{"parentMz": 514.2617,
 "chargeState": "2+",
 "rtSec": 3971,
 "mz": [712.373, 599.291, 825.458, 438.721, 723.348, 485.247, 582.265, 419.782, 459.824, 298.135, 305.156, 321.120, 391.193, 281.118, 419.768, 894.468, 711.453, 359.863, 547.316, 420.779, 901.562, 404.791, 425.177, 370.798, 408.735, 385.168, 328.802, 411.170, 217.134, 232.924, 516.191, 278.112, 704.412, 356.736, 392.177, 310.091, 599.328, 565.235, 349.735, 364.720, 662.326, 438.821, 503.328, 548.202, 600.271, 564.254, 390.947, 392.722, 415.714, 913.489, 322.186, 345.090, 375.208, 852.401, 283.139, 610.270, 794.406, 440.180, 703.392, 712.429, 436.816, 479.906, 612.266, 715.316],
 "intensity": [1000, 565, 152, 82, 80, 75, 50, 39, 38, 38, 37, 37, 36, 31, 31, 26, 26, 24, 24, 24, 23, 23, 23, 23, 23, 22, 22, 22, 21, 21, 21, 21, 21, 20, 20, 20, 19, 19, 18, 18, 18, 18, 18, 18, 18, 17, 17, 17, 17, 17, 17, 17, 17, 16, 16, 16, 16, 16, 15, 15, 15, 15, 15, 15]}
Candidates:
#1 DSIINYFR (0.99)
Modified residues: none
Elemental formula: C47H70N12O14
Theoretical neutral mass: 1026.5134 Da
Explained intensity: 61%
From protein: Peroxisomal carnitine O-octanoyltransferase (CROT, O19094)
Location: 174-181
Species: Bos taurus
Neutral mass: 1026.509 Da
Stretches of unproven order: D1-S2, F7-R8
Explained peaks: 278.112 [int. NY], 298.135 [b(3)-H2O], 322.186 [y(2)], 391.193 [int. INY], 425.177 [int. NYF], 485.247 [y(3)], 582.265 [y(4)-NH3], 599.291 [y(4)], 712.373 [y(5)], 825.458 [y(6)]

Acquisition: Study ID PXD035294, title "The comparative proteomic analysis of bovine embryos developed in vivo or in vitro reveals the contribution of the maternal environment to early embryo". The sample originates from Bos taurus. Conditions of this sample: material: pool of 4 embryos; time: 4-6 cell stage. Digested with trypsin. Data were collected on timsTOF.